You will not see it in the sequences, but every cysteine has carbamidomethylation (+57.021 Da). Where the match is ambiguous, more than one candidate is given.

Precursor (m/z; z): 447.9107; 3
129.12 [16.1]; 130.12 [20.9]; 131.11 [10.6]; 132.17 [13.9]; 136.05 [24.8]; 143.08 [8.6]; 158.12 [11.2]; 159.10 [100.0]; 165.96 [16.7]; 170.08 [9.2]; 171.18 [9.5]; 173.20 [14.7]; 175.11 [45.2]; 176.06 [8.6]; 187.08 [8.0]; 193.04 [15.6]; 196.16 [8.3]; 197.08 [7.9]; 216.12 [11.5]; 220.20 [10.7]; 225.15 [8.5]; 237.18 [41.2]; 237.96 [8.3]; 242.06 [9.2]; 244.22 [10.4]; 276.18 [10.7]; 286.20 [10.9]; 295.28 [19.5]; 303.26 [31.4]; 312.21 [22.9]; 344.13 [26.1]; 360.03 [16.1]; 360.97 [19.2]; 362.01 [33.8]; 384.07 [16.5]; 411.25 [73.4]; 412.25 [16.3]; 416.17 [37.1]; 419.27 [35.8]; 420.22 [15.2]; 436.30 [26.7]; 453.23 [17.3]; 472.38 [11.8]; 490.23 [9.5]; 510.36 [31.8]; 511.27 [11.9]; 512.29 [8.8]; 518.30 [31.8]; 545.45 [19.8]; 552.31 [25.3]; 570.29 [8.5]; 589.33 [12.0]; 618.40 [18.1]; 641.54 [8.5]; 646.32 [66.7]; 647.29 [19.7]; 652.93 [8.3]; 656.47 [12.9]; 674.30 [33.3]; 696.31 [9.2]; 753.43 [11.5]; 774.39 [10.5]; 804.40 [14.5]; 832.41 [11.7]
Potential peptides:
1. RFDVAGWVVHR	99%
Formula: C62H92N20O14
Monoisotopic mass: 1340.7102 Da
Bond coverage: 8 of 10
Peak annotations:
m/z 129.12: a(1)
m/z 158.12: y(1)-17
m/z 159.10: immonium W
m/z 175.11: y(1)
m/z 276.18: a(2)
m/z 286.20: b(2)-18 or b(5)-18^2
m/z 295.28: b(5)^2
m/z 312.21: y(2)
m/z 411.25: y(3)
m/z 412.25: y(3) isotope
m/z 419.27: b(3)
m/z 510.36: y(4)
m/z 511.27: y(4) isotope
m/z 518.30: b(4)
m/z 589.33: b(5)
m/z 646.32: b(6)
m/z 647.29: b(6) isotope
m/z 753.43: y(6)
m/z 832.41: b(7)

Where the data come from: The specimen is from Mycolicibacterium smegmatis. Sample conditions: material: whole cells; medium: Middlebrook 7H9; time: mid-exponential phase (OD600 0.8); genotype: wild type. Cleaved with trypsin. Acquisition was done on Orbitrap Fusion. Fragment m/z values are accurate only to about 0.5.